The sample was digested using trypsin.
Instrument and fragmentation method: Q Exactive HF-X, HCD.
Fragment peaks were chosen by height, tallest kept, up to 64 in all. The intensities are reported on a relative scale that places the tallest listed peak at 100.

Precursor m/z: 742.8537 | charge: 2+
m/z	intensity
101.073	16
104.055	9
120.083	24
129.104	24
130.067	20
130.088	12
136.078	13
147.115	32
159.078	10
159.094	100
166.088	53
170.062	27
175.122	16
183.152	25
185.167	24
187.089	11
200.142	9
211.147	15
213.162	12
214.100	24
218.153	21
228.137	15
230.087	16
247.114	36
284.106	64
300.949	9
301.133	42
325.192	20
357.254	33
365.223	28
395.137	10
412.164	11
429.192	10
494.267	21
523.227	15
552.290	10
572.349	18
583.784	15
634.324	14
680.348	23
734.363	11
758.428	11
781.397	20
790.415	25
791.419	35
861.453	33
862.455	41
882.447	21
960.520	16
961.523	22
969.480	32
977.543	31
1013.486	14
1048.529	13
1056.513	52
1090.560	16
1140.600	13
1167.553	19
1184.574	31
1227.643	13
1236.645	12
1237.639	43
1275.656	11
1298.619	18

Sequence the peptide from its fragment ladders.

From precursor m/z 742.8537 and charge 2+, the neutral mass comes to 1483.693 Da.

y-ion series, C-terminus onward, starting at 19.018 (water plus a proton):
y1 147.115: +128.097 = K
y2 218.153: +71.038 = A
y3 365.223: +147.070 = F
y4 494.267: +129.044 = E
y5 680.348: +186.081 = W
y6 781.397: +101.049 = T
y7 882.447: +101.050 = T
y8 969.480: +87.033 = S
y9 1056.513: +87.033 = S
y10 1184.574: +128.061 = Q
y11 1298.619: +114.045 = N
Remainder from the last y ion to MH+: 186.08 = W

The b-ion series, read from the N-terminus, with a start of 1.007 (one proton):
b2 301.133: +300.126 = a mass that would fit H + Y, or N + W
b3 429.192: +128.059 = Q

Matched to WNQSSTTWEFAK, 1483.673 Da calc.

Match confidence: 0.99
Fragment ions: 101.073 = imm. Q; 120.083 = imm. F; 129.104 = y1-H2O; 130.088 = y1-NH3; 147.115 = y1; 159.094 = imm. W; 200.142 = y2-H2O; 218.153 = y2; 284.106 = b2-NH3; 301.133 = b2; 365.223 = y3; 412.164 = b3-NH3; 429.192 = b3; 494.267 = y4; 583.784 = y10-H2O(2+); 680.348 = y5; 781.397 = y6; 882.447 = y7; 969.480 = y8; 1056.513 = y9; 1167.553 = y10-NH3; 1184.574 = y10; 1298.619 = y11
Looks chimeric with: VM(ox)FEVAGVSEATAR, charge 2, m/z 741.88; its peaks: 175.122 = y1; 247.114 = b2; 523.227 = b4; 634.324 = y6; 790.415 = y8; 861.453 = y9; 960.520 = y10; 1236.645 = y12